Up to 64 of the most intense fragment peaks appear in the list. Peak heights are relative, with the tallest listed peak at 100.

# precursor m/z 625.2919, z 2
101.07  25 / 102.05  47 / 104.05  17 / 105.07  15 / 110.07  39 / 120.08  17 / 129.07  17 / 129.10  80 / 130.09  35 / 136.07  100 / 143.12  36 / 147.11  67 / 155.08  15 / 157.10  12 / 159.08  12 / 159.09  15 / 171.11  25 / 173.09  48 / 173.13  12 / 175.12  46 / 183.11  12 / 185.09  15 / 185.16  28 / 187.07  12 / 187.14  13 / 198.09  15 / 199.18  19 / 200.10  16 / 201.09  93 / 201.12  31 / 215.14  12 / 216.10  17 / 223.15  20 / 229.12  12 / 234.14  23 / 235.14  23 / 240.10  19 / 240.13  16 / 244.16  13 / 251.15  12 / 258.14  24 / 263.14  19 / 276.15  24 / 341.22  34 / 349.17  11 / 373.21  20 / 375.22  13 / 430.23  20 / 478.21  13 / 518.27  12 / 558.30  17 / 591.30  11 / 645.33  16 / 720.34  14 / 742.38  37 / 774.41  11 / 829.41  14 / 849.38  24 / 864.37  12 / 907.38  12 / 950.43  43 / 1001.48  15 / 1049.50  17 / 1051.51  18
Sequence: AEVTEEIEDSK
Confidence in the match: confident
Mass error: -2.3 ppm
Matched intensity: 34%
Bonds covered: 9 of 10
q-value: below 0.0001
Source protein: non-specific serine/threonine protein kinase (SLK, A0A671WEK7)
Neutral mass: 1248.569 Da
Peaks accounted for: E immonium = 102.05, y1-H2O = 129.10, y1-NH3 = 130.09, y1 = 147.11, a2 = 173.09, b2 = 201.09, y2 = 234.14, y3 = 349.17, y4 = 478.21, y5 = 591.30, y6 = 720.34, y7 = 849.38, y8 = 950.43, y9 = 1049.50

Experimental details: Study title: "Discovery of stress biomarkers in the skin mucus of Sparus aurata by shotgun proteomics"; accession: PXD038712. In terms of species, the sample is from Sparus aurata. Conditions of this sample: material: skin mucus; treatment: hypoxia. The peptides come from proteins digested with trypsin. Instrument | Q Exactive.